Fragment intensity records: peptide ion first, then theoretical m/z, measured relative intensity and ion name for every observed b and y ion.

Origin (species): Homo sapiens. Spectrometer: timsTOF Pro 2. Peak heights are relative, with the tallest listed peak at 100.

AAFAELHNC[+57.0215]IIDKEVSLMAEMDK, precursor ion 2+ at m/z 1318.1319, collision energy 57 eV
[724.300, 43] y6
[740.373, 56] b7
[837.384, 67] y7
[924.417, 86] y8
[1014.446, 100] b9

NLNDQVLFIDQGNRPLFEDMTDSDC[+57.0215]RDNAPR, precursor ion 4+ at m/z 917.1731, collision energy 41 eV
[228.134, 92] b2
[343.209, 92] y3
[444.709, 33] y7^2
[457.204, 100] b4
[457.252, 75] y4
[545.738, 87] y9^2
[585.263, 45] b5
[684.331, 57] b6
[719.296, 65] y12^2
[797.415, 59] b7
[944.484, 58] b8
[1057.568, 54] b9

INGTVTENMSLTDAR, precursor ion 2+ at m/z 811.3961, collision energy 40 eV
[228.134, 48] b2
[361.183, 66] y3
[462.231, 89] y4
[586.320, 67] b6
[662.347, 77] y6
[793.387, 25] y7
[907.430, 100] y8
[1036.473, 72] y9
[1137.521, 95] y10

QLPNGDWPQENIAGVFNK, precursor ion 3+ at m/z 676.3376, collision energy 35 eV
[408.224, 100] y3
[507.293, 51] y4
[564.314, 54] y5
[635.351, 71] y6
[748.435, 94] y7
[811.373, 43] b7
[893.431, 94] y16^2
[908.426, 81] b8
[991.521, 86] y9
[1036.485, 46] b9
[1216.632, 54] y11

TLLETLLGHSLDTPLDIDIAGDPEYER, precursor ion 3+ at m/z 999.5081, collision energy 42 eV
[467.225, 24] y3
[525.249, 22] y9^2
[533.301, 35] b10^2
[558.313, 19] b5
[589.843, 47] b11^2
[639.304, 42] y11^2
[647.356, 42] b12^2
[671.397, 27] b6
[693.320, 100] y5
[784.482, 21] b7
[801.886, 37] y14^2
[808.347, 16] y6
[860.462, 29] b16^2
[865.369, 60] y7
[917.004, 17] b17^2
[936.406, 54] y8
[974.517, 59] b18^2
[978.562, 29] b9
[1031.059, 28] b19^2
[1049.490, 12] y9
[1066.578, 45] b20^2
[1164.517, 24] y10
[1220.106, 28] y22^2
[1277.601, 13] y11
[1293.705, 23] b12
[1335.151, 31] y24^2
[1347.181, 20] b25^2
[1392.628, 18] y12
[1394.753, 31] b13

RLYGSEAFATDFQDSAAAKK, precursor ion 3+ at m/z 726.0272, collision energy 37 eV
[346.245, 42] y3
[389.198, 90] b7^2
[417.282, 43] y4
[462.732, 68] b8^2
[483.256, 69] y9^2
[490.277, 44] b4
[498.251, 78] b9^2
[540.770, 51] y10^2
[548.775, 57] b10^2
[575.351, 75] y6
[577.309, 27] b5
[591.293, 44] y11^2
[606.288, 47] b11^2
[626.812, 63] y12^2
[690.378, 42] y7
[700.346, 41] y13^2
[706.352, 34] b6
[777.389, 100] b7
[818.437, 66] y8
[924.457, 33] b8
[965.505, 35] y9
[995.495, 32] b9
[1080.532, 42] y10
[1096.542, 45] b10
[1181.580, 28] y11
[1211.569, 27] b11
[1252.617, 58] y12
[1358.638, 23] b12